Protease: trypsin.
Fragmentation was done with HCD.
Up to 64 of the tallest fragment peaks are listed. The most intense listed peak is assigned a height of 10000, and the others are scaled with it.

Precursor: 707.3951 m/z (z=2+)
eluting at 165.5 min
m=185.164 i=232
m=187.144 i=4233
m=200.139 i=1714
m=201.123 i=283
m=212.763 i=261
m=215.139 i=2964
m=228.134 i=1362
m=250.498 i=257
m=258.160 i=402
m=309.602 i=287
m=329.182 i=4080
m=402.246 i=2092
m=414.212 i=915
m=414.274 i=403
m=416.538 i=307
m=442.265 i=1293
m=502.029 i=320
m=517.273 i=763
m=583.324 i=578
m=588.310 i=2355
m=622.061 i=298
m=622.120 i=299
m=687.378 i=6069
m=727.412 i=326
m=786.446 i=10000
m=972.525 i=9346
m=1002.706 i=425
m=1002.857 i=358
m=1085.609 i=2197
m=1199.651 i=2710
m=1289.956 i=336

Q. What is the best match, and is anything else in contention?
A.
1. TLNLWVVADNLR (almost certain)

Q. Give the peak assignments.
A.
y7 786.45
y8 972.53
y6 687.38
a2 187.14
b3 329.18
b2 215.14
y10 1199.65
y5 588.31
y9 1085.61
y3 402.25
internal LN-CO 200.14
internal LN 228.13
b4 442.27
internal NLW 414.21
y4 517.27
a4 414.27
b6 727.41

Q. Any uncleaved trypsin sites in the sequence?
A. Zero.

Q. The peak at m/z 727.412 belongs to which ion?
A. m/z 727.412 is due to b6, that is, the first 6 residues (TLNLWV), charge 1+.